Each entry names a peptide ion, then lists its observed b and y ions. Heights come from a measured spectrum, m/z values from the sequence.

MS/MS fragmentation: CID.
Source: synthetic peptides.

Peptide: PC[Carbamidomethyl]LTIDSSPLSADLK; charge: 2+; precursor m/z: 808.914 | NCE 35
• 258.0907	15 "b2"
• 260.1969	7 "y2"
• 371.1747	23 "b3"
• 372.2185	2 "y7^2+"
• 375.2238	6 "y3"
• 446.2609	5 "y4"
• 459.2505	1 "y9^2+"
• 472.2224	12 "b4"
• 533.2930	13 "y5"
• 573.3060	1 "y11^2+"
• 585.3065	14 "b5"
• 623.8299	1 "y12^2+"
• 646.3770	2 "y6"
• 680.3719	1 "y13^2+"
• 700.3334	34 "b6"
• 743.4298	44 "y7"
• 760.3873	4 "y14^2+"
• 787.3655	7 "b7"
• 830.4618	26 "y8"
• 874.3975	7 "b8"
• 917.4938	63 "y9"
• 971.4503	1 "b9"
• 1032.5208	100 "y10"
• 1084.5343	5 "b10"
• 1145.6049	43 "y11"
• 1171.5664	3 "b11"
• 1242.6035	2 "b12"
• 1246.6525	49 "y12"
• 1357.6304	21 "b13"
• 1359.7366	36 "y13"
• 1470.7145	4 "b14"
• 1519.7672	1 "y14"

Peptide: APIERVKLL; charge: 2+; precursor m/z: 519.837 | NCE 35
• 169.0972	2 "b2"
• 236.6783	1 "y4^2+"
• 245.1860	11 "y2"
• 282.1812	1 "b3"
• 284.1661	1 "b5^2+"
• 333.7003	1 "b6^2+"
• 373.2809	4 "y3"
• 379.2502	1 "y6^2+"
• 397.7478	16 "b7^2+"
• 411.2238	3 "b4"
• 435.7922	6 "y7^2+"
• 454.2898	100 "b8^2+"
• 472.3493	2 "y4"
• 484.3186	50 "y8^2+"
• 567.3250	5 "b5"
• 628.4504	6 "y5"
• 666.3933	7 "b6"
• 757.4930	12 "y6"
• 794.4883	32 "b7"
• 870.5771	12 "y7"
• 907.5724	1 "b8"
• 967.6299	1 "y8"

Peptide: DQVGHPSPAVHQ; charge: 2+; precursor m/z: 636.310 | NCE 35
• 244.0928	8 "b2"
• 284.1353	24 "y2"
• 343.1612	2 "b3"
• 361.1668	1 "b7^2+"
• 368.1928	1 "y7^2+"
• 383.2037	5 "y3"
• 400.1827	2 "b4"
• 436.7223	5 "y8^2+"
• 445.2118	1 "b9^2+"
• 454.2408	1 "y4"
• 465.2330	7 "y9^2+"
• 494.7460	1 "b10^2+"
• 514.7672	17 "y10^2+"
• 537.2416	66 "b5"
• 551.2936	19 "y5"
• 563.2755	79 "b11^2+"
• 578.7965	18 "y11^2+"
• 721.3264	9 "b7"
• 735.3784	100 "y7"
• 818.3792	1 "b8"
• 872.4373	8 "y8"
• 889.4163	9 "b9"
• 929.4588	17 "y9"
• 988.4847	69 "b10"
• 1028.5272	4 "y10"
• 1125.5436	12 "b11"

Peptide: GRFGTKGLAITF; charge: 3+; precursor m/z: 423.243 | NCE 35
• 166.0863	15 "y1"
• 181.1028	1 "b3^2+"
• 214.1299	1 "b2"
• 260.1373	1 "b5^2+"
• 267.1339	10 "y2"
• 324.1848	1 "b6^2+"
• 361.1983	1 "b3"
• 375.2314	1 "y7^2+"
• 380.2180	1 "y3"
• 409.2376	2 "b8^2+"
• 418.2197	1 "b4"
• 444.7561	2 "b9^2+"
• 451.2551	1 "y4"
• 454.2660	1 "y9^2+"
• 501.2982	37 "b10^2+"
• 519.2674	1 "b5"
• 527.8002	1 "y10^2+"
• 551.8220	100 "b11^2+"
• 564.3392	1 "y5"
• 621.3607	1 "y6"
• 647.3624	1 "b6"
• 704.3839	1 "b7"
• 749.4556	1 "y7"
• 817.4679	1 "b8"
• 850.5033	1 "y8"
• 888.5050	1 "b9"
• 1001.5891	1 "b10"

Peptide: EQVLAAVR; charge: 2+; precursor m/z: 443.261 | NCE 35
• 175.1190	16 "y1"
• 258.1085	4 "b2"
• 265.1765	1 "y5^2+"
• 274.1874	34 "y2"
• 314.7107	5 "y6^2+"
• 345.2245	100 "y3"
• 357.1768	4 "b3"
• 378.7400	1 "y7^2+"
• 416.2616	76 "y4"
• 470.2609	2 "b4"
• 529.3456	31 "y5"
• 541.2980	1 "b5"
• 612.3351	1 "b6"
• 628.4141	20 "y6"
• 711.4036	1 "b7"
• 756.4727	1 "y7"